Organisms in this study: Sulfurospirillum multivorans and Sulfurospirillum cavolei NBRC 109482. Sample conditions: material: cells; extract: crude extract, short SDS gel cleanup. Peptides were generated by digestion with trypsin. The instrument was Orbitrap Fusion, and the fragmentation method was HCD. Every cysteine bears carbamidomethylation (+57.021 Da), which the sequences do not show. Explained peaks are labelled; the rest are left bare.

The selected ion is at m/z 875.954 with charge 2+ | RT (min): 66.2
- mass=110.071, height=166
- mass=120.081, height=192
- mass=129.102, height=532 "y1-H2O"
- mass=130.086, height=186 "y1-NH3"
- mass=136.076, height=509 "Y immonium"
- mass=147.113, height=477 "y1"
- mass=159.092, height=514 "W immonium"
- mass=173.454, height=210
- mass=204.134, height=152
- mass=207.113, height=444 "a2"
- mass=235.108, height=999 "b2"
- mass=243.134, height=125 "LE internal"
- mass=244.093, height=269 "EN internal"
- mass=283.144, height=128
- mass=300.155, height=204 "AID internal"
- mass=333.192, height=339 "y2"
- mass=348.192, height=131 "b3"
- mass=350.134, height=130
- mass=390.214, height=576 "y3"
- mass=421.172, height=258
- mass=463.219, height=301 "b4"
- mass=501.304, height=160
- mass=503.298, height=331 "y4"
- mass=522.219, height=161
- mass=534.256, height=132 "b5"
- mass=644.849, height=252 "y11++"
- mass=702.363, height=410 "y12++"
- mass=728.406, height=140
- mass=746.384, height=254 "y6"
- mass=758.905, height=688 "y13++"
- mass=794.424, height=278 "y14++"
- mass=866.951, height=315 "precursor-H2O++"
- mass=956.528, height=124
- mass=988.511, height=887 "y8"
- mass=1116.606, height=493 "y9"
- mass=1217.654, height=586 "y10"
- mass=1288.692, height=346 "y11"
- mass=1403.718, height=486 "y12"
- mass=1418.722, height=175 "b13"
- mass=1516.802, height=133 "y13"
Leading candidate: YAIDATKLENELGWK - 99%
Mods: none
Theoretical neutral mass: 1749.8938 Da
From protein: dTDP-glucose 4,6-dehydratase (rfbB2, A0AA86AP28)
Precursor neutral mass: 1749.893 Da
Stretches of unproven order: L8-E9, N10-E11